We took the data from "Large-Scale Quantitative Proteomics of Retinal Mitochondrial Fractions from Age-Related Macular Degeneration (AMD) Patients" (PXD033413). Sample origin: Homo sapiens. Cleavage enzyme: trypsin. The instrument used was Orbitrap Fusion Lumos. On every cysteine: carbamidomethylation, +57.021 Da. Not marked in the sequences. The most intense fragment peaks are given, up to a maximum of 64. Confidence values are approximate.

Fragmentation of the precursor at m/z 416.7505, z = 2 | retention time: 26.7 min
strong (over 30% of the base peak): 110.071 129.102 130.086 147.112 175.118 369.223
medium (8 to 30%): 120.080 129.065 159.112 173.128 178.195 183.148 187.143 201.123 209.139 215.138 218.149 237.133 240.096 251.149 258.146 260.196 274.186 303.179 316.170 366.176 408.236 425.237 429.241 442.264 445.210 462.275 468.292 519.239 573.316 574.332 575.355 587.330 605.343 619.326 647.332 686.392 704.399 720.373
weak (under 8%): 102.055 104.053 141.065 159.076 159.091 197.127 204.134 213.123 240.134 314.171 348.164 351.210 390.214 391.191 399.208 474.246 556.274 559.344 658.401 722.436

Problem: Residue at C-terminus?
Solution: Residue: lysine (K).

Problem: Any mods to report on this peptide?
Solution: None.

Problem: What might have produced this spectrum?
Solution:
* KEIAMIK (secure)

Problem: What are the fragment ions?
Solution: 147.112: y1, 260.196: y2, 462.275: y4, 575.355: y5, 704.399: y6, 258.146: b2, 442.264: b4, 573.316: b5, 686.392: b6, 129.102: y1-H2O, 130.086: y1-NH3, 240.134: b2-H2O, 425.237: b4-NH3, 213.123: b4-NH3^2, 556.274: b5-NH3, 408.236: parent-NH3^2, 314.171: internal EIA, 316.170: internal IAM, 445.210: internal EIAM, 102.055: E immonium, 104.053: M immonium

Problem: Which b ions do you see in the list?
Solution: b2, b4, b5 and b6.

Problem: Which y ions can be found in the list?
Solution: y1, y2, y4, y5 and y6.

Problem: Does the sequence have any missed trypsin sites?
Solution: Number missed: 1, directly after K1.

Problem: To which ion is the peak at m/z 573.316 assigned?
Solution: The m/z 573.316 peak is b5, meaning the first 5 residues (KEIAM), charge 1+.